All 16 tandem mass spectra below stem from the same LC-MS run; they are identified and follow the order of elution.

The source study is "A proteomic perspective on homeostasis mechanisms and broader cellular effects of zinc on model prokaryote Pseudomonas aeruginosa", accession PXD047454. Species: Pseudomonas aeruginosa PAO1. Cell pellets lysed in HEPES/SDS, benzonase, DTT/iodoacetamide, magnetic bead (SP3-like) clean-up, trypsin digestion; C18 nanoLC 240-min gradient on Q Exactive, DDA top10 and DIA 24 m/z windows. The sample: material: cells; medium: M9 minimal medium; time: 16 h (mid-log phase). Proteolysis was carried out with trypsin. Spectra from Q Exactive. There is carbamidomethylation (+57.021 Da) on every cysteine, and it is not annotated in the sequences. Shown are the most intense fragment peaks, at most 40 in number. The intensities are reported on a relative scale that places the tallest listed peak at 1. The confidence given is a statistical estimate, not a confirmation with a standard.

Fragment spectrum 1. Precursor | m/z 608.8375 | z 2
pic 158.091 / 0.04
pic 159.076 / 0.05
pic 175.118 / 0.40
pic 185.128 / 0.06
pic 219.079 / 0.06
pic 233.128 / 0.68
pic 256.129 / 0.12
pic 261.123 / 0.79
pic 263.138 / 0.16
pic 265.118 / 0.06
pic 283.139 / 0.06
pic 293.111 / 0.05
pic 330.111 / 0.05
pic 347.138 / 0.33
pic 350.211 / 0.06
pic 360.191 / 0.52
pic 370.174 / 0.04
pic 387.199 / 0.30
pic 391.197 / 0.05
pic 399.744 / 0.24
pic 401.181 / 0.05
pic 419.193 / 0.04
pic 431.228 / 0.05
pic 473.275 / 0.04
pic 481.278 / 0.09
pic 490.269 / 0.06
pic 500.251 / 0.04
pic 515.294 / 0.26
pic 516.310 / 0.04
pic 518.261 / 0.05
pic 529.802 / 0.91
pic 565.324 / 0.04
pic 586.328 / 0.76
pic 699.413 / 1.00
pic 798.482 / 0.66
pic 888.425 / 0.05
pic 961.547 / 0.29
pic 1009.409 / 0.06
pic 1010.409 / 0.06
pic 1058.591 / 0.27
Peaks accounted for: y6 = 699.41, y9++ = 529.80, int(PY) = 261.12, y5 = 586.33, int(PY-CO) = 233.13, y7 = 798.48, int(PYV) = 360.19, y1 = 175.12, y3 = 387.20, y8 = 961.55, y9 = 1058.59, y4 = 515.29, y7++ = 399.74, int(YV) = 263.14, b3 = 256.13, y8++ = 481.28, int(IA) = 185.13, a5 = 490.27, y6++ = 350.21, b2 = 159.08, a4 = 391.20, int(APYV) = 431.23, b4-H2O = 401.18, b5 = 518.26, b5-H2O = 500.25, b4 = 419.19, y3-NH3 = 370.17, y10++ = 565.32, int(PYVI) = 473.28, y1-NH3 = 158.09
Proposed sequence: SAPYVIAKPDR [0.99]
Calculated mass: 1215.6612 Da; Share of listed intensity explained: 91%; Protein: Probable flavin-binding monooxygenase (PA2097, Q9I218); Protein positions: 208-218; Observed mass: 1215.660 Da

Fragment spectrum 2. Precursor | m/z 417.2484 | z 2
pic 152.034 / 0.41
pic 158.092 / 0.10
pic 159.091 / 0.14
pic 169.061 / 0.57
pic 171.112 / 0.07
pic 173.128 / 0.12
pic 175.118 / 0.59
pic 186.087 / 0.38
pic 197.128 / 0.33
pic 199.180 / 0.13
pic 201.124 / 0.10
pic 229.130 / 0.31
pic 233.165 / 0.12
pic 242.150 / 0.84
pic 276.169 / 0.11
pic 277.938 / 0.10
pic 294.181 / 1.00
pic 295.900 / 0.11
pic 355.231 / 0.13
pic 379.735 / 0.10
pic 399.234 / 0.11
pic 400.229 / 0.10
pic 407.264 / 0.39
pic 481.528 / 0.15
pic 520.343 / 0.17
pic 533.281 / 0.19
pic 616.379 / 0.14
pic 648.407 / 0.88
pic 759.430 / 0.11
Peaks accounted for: y2 = 294.18, y6 = 648.41, int(GAL) = 242.15, b2-NH3 = 169.06, y3 = 407.26, b2 = 186.09, y4 = 520.34, int(GALL) = 355.23, y2-H2O = 276.17, a2 = 158.09
Proposed sequence: GQGALLFK [0.99]
Calculated mass: 832.4807 Da; Share of listed intensity explained: 57%; Observed mass: 832.482 Da

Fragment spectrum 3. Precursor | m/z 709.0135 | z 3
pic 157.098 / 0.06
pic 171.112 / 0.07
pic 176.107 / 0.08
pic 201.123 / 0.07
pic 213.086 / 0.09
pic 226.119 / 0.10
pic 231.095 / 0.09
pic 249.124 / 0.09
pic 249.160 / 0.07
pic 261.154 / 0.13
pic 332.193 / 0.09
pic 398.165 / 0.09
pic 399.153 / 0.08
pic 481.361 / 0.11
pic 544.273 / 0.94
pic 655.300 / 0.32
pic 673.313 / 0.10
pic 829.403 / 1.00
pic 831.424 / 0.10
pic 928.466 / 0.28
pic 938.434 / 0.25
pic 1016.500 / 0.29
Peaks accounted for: y8 = 829.40, y5 = 544.27, y6-H2O = 655.30, b11-H2O = 1016.50, y9 = 928.47, y2 = 261.15, y6 = 673.31, y3 = 332.19, int(TE) = 231.10, int(PD) = 213.09, int(PDAN) = 398.17, b2 = 171.11, int(VG) = 157.10
Proposed sequence: IGTTASTATETYVGVEPDANK [0.90]
Calculated mass: 2124.0223 Da; Share of listed intensity explained: 79%; Protein: Type IV major pilin protein PilA (pilA, P04739); Protein positions: 68-88; Observed mass: 2124.019 Da

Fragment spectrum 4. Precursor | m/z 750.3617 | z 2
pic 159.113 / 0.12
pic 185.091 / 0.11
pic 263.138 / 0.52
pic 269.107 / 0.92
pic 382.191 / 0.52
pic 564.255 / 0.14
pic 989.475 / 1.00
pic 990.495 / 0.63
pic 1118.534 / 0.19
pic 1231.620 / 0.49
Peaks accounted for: b2 = 269.11, b3 = 382.19, y11 = 1231.62, y10 = 1118.53
Proposed sequence: MHLEPGMSLPMTR [0.90]
Calculated mass: 1498.7095 Da; Share of listed intensity explained: 46%; Protein: LPS-assembly protein LptD (lptD, Q9I5U2); Protein positions: 549-561; Observed mass: 1498.709 Da

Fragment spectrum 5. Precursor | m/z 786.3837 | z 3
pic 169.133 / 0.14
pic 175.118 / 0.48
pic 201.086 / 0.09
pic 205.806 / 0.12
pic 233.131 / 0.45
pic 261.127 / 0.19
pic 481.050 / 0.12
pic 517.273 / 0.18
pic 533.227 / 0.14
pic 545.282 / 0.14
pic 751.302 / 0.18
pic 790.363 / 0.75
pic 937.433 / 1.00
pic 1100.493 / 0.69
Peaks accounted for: y8 = 937.43, y7 = 790.36, y9 = 1100.49, y1 = 175.12, a2 = 233.13, b2 = 261.13, y4 = 533.23
Proposed sequence: M[Oxidation]ITSAKPVGDQLYFGSLENDR [0.90]
Calculated mass: 2356.1369 Da; Share of listed intensity explained: 79%; Protein: Strictosidine synthase conserved region domain-containing protein (PA1293, Q9I451); Protein positions: 326-346; Observed mass: 2356.129 Da

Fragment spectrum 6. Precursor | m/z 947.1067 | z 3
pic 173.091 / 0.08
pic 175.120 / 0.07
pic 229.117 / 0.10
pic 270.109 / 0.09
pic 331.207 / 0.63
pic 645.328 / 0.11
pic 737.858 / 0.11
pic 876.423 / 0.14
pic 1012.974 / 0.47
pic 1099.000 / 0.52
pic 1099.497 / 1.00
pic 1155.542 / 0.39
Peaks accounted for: y19++ iso1 = 1099.50, y3 = 331.21, y19++ = 1099.00, y17++ = 1012.97, y20++ = 1155.54, y15++ = 876.42, y13++ = 737.86, b2 = 229.12, int(TA) = 173.09, y1 = 175.12
Proposed sequence: IDTAELGDSWNYGESPERYPLDVGR [0.90]
Calculated mass: 2838.3097 Da; Share of listed intensity explained: 95%; Protein: Probable aldehyde dehydrogenase (PA2378, Q9I1A1); Protein positions: 575-599; Observed mass: 2838.298 Da

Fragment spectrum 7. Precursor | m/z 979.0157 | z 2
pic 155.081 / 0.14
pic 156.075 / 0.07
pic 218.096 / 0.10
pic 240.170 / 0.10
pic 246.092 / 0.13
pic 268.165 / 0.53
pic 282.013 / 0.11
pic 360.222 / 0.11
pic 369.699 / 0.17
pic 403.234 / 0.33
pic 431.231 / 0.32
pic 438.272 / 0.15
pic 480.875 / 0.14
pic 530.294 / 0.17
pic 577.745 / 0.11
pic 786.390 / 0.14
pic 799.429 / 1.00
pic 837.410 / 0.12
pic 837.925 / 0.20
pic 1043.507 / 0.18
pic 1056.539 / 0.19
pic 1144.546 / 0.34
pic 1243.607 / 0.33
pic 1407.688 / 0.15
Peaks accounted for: y9 = 799.43, int(GIP) = 268.17, y12 = 1144.55, y13 = 1243.61, int(PGLY) = 431.23, y11 = 1043.51, int(PGLYV) = 530.29, b5 = 438.27, int(PG) = 155.08, y17++ = 837.41, y4 = 360.22
Proposed sequence: IGIPGLYVTEDPGAVDAAAK [0.90]
Calculated mass: 1956.0204 Da; Share of listed intensity explained: 63%; Protein: Glutathione-independent formaldehyde dehydrogenase (fdhA, Q9HTE3); Protein positions: 297-316; Observed mass: 1956.017 Da

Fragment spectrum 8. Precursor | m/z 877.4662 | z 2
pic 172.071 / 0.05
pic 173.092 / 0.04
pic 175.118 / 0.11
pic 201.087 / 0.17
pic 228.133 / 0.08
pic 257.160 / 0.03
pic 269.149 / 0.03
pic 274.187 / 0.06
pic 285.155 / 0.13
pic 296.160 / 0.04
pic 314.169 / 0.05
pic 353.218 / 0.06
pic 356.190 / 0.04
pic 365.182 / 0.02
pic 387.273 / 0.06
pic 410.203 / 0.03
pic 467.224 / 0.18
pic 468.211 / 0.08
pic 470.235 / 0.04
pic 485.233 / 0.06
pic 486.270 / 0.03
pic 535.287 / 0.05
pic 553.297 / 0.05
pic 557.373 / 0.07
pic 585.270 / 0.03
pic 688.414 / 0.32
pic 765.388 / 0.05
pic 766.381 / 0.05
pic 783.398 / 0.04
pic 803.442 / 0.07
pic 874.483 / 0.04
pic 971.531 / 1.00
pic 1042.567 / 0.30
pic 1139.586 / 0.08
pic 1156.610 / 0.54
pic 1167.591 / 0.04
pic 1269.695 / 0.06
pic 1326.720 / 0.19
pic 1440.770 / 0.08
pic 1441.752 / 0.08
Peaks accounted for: y9 = 971.53, y11 = 1156.61, y6 = 688.41, y10 = 1042.57, y13 = 1326.72, b5-H2O = 467.22, b2 = 201.09, int(LNG) = 285.16, y1 = 175.12, b5-NH3 = 468.21, y11-NH3 = 1139.59, int(LN) = 228.13, y14 = 1440.77, y7 = 803.44, y5 = 557.37, y12 = 1269.70, y2 = 274.19, y3 = 387.27, b5 = 485.23, b3 = 314.17, int(NG) = 172.07, b8-H2O = 765.39, y8 = 874.48, a2 = 173.09, int(ALNG) = 356.19, b3-H2O = 296.16, b8 = 783.40, y2-NH3 = 257.16, y9++ = 486.27, int(PADMGL) = 585.27, b4-H2O = 410.20
Proposed sequence: EALNGLNAPADMGLIVR [0.99]
Calculated mass: 1752.9193 Da; Share of listed intensity explained: 90%; Protein: Ribonuclease E (rne, Q9HZM8); Protein positions: 151-167; Observed mass: 1752.918 Da

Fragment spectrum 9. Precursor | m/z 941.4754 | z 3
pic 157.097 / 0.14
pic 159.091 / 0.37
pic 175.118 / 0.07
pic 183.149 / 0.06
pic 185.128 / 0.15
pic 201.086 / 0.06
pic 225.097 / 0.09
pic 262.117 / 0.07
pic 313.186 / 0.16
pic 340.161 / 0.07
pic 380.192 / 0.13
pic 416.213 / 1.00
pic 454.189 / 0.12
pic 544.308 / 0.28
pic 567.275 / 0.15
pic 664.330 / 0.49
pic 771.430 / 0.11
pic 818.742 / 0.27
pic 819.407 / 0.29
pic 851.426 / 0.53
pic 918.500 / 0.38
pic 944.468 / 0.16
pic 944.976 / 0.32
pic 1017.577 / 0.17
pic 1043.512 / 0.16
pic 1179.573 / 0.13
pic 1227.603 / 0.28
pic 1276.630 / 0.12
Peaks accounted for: y4 = 416.21, y8 = 918.50, immonium W = 159.09, y17++ iso1 = 944.98, y23++ = 1227.60, y5 = 544.31, y9 = 1017.58, y17++ = 944.47, b2 = 185.13, int(PPGSDL) = 567.28, int(PPGQ) = 380.19, int(PPGSD) = 454.19, y7 = 771.43, int(FN) = 262.12
Proposed sequence: IASPPPGSDLPPGQMSSWVFNLKPGDK [0.90]
Calculated mass: 2821.4109 Da; Share of listed intensity explained: 58%; Protein: Na(+)-translocating NADH-quinone reductase subunit F (nqrF, Q9HZL1); Protein positions: 230-256; Observed mass: 2821.404 Da

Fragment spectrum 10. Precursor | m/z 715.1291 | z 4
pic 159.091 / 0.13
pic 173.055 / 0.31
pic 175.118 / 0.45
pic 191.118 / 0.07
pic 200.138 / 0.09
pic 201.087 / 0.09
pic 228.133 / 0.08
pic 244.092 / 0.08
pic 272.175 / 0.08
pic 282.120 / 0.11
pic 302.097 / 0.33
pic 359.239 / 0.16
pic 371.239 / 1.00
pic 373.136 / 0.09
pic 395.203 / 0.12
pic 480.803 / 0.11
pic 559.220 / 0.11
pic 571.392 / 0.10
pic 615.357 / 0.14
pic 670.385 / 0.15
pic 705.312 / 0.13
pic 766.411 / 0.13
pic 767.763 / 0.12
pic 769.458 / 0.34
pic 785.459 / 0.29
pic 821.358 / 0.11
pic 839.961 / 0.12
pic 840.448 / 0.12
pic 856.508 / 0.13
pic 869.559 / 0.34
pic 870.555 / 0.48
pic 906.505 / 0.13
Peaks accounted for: y3 = 371.24, y1 = 175.12, y7 = 769.46, b3 = 302.10, b2 = 173.06, y6 = 670.39, immonium W = 159.09, y8 = 906.51, y16++ = 839.96, int(LGSH) = 395.20, b5 = 559.22, int(GSH) = 282.12, b4 = 373.14, int(EA) = 201.09
Proposed sequence: DGEAWLLGSHITPLTTASTHVIADPVR [0.90]
Calculated mass: 2856.4770 Da; Share of listed intensity explained: 56%; Protein: SsrA-binding protein (smpB, Q9HV40); Protein positions: 58-84; Observed mass: 2856.487 Da

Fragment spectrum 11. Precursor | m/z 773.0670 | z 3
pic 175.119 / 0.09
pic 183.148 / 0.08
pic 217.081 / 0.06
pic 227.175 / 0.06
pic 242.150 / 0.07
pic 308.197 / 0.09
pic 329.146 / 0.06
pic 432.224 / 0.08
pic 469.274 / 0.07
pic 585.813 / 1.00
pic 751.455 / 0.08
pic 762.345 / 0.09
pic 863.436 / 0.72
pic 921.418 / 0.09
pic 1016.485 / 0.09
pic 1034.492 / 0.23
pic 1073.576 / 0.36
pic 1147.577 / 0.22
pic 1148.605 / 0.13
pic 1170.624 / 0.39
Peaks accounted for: y10++ = 585.81, y7 = 863.44, y10 = 1170.62, y9 = 1073.58, b9 = 1034.49, b10 = 1147.58, y1 = 175.12, b9-H2O = 1016.49, int(LPP) = 308.20, y7++ = 432.22, int(LL) = 227.18
Proposed sequence: EYLGHSSFLLPPLPNTQFTR [0.90]
Calculated mass: 2316.1903 Da; Share of listed intensity explained: 81%; Protein: Arginine deiminase (arcA, P13981); Protein positions: 146-165; Observed mass: 2316.179 Da

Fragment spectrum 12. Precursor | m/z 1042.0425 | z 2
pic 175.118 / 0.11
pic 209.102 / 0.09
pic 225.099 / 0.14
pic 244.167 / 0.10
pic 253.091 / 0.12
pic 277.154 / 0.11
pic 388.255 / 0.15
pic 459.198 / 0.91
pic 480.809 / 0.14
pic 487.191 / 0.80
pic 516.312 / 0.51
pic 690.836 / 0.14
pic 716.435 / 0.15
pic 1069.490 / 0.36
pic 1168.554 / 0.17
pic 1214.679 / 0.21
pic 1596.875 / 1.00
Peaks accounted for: y17 = 1596.88, a4 = 459.20, b4 = 487.19, y6 = 516.31, b10 = 1069.49, y13 = 1214.68, b11 = 1168.55, y8 = 716.44, y4 = 388.26, int(DH-CO) = 225.10, int(DH) = 253.09
Proposed sequence: SFDHPVSVAEVAQSIGAGLAK [0.90]
Calculated mass: 2082.0746 Da; Share of listed intensity explained: 87%; Protein: Threonine--tRNA ligase (thrS, Q9I099); Protein positions: 13-33; Observed mass: 2082.070 Da

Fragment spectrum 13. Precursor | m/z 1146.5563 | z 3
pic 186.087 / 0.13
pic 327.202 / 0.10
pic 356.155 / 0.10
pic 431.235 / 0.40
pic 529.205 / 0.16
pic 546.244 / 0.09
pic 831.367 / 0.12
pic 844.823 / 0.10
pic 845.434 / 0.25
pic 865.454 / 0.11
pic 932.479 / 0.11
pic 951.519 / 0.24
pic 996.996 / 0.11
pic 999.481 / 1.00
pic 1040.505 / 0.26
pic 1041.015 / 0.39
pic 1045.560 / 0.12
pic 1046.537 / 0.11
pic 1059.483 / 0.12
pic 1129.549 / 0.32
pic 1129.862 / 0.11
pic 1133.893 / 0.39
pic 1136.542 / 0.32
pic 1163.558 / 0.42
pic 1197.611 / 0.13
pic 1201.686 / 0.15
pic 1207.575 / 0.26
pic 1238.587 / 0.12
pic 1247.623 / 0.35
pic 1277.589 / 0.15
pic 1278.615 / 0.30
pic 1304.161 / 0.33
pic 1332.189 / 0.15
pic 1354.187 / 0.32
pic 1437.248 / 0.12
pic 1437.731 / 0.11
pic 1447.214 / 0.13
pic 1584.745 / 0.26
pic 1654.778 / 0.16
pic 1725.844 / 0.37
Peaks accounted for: y8 = 999.48, y3 = 431.24, y20++ iso1 = 1041.02, y16 = 1725.84, y24++ = 1247.62, y25++ = 1304.16, y9 = 1136.54, y11 = 1278.62, y10 = 1207.58, y20++ = 1040.51, b5-NH3 = 529.21, y15 = 1654.78, b2 = 186.09, b8 = 831.37, y19++ = 997.00
Proposed sequence: NACTVDAVITVVDSPAVAAGTFAAHPEQVDQQR [0.90]
Calculated mass: 3436.6681 Da; Share of listed intensity explained: 52%; Protein: Zinc chaperone CobW (cobW, Q9HZQ2); Protein positions: 151-183; Observed mass: 3436.647 Da

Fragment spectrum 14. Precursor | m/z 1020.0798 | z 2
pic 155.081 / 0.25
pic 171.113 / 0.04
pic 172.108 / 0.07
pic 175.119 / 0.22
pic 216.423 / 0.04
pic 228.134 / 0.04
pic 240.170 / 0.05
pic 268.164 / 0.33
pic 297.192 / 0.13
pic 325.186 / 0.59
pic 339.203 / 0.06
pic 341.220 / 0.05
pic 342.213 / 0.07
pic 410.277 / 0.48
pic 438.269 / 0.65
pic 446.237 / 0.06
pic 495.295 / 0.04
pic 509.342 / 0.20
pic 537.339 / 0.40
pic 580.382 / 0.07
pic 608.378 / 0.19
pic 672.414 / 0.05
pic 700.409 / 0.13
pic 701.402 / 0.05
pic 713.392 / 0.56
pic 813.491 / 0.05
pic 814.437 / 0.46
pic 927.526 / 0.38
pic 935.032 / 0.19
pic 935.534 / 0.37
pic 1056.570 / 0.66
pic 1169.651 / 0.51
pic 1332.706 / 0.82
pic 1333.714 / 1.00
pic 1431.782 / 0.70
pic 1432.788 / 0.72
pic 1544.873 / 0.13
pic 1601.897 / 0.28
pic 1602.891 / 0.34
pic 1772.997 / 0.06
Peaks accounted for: y12 iso1 = 1333.71, y12 = 1332.71, y13 iso1 = 1432.79, y13 = 1431.78, y10 = 1056.57, b5 = 438.27, b4 = 325.19, y7 = 713.39, y11 = 1169.65, a5 = 410.28, y8 = 814.44, int(PGLGIV) = 537.34, y9 = 927.53, y18++ iso1 = 935.53, y15 iso1 = 1602.89, b3 = 268.16, y15 = 1601.90, int(PG) = 155.08, y1 = 175.12, y18++ = 935.03, b7 = 608.38, a4 = 297.19, y14 = 1544.87, a7 = 580.38, int(PAVA) = 339.20, y4 = 446.24, a3 = 240.17, int(GLGI) = 341.22, b6 = 495.30, b2 = 171.11, int(GLG) = 228.13
Proposed sequence: AVPGLGIVYLELTPAVAAER [0.99]
Calculated mass: 2038.1463 Da; Share of listed intensity explained: 94%; Protein: Gluconokinase (PA2321, G3XD53); Protein positions: 98-117; Observed mass: 2038.145 Da

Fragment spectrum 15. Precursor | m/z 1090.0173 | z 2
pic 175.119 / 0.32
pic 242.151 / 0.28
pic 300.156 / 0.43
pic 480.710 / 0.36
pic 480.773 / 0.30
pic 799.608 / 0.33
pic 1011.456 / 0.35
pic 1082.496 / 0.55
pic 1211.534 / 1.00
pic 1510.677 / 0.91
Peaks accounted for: y10 = 1211.53, y13 = 1510.68, y9 = 1082.50, b3 = 300.16, y8 = 1011.46, y1 = 175.12, int(LQ) = 242.15
Proposed sequence: ADLQQLDALEAWAESSFER [0.90]
Calculated mass: 2178.0229 Da; Share of listed intensity explained: 80%; Protein: Aminoglycoside phosphotransferase domain-containing protein (PA4701, Q9HV96); Protein positions: 177-195; Observed mass: 2178.020 Da

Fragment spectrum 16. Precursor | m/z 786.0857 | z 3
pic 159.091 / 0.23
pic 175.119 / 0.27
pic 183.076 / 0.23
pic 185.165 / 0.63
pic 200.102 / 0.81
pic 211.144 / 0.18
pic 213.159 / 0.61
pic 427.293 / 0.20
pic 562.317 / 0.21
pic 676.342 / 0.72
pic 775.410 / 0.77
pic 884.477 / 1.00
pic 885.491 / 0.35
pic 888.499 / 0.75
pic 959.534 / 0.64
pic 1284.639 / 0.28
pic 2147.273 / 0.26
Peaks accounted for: y6 = 775.41, y7 = 888.50, y5 = 676.34, y8 = 959.53, a2 = 185.17, b2 = 213.16, b13 = 1284.64, y1 = 175.12, immonium W = 159.09, b4 = 427.29
Proposed sequence: VILTPSAETDADALALVDSLWR [0.90]
Calculated mass: 2355.2322 Da; Share of listed intensity explained: 63%; Observed mass: 2355.235 Da